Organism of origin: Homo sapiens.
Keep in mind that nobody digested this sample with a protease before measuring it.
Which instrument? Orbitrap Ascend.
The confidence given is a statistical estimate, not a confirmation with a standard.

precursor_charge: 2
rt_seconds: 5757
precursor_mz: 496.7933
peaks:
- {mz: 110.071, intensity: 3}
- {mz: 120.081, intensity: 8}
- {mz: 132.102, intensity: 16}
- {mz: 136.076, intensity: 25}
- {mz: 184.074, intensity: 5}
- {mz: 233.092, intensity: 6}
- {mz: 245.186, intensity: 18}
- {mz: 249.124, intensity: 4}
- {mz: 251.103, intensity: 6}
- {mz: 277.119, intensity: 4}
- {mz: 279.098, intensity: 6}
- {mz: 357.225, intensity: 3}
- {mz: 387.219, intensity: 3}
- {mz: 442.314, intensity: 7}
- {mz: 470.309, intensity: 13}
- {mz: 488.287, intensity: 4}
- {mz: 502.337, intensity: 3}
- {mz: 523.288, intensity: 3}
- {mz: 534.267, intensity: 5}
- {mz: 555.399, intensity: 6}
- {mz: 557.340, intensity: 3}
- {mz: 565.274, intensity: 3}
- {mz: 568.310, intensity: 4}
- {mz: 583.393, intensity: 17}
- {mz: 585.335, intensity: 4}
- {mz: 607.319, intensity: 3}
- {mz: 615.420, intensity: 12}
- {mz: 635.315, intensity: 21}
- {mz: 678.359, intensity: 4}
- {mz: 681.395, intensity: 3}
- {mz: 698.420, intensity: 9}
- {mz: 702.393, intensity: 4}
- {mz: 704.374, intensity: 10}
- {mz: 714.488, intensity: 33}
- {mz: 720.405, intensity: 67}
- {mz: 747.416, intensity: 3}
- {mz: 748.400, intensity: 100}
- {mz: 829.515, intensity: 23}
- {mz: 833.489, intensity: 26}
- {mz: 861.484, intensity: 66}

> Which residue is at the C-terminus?
Leucine or isoleucine, written L/I.

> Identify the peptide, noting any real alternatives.
YDVRTILL, 99%

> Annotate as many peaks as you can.
y1 (132.10) | imm. Y (136.08) | y2 (245.19) | a2 (251.10) | b2 (279.10) | internal VRT (357.23) | internal VRTI (470.31) | b4 (534.27) | a5 (607.32) | y5 (615.42) | b5 (635.32) | y6 (714.49) | a6 (720.41) | b6 (748.40) | y7 (829.52) | a7 (833.49) | b7 (861.48)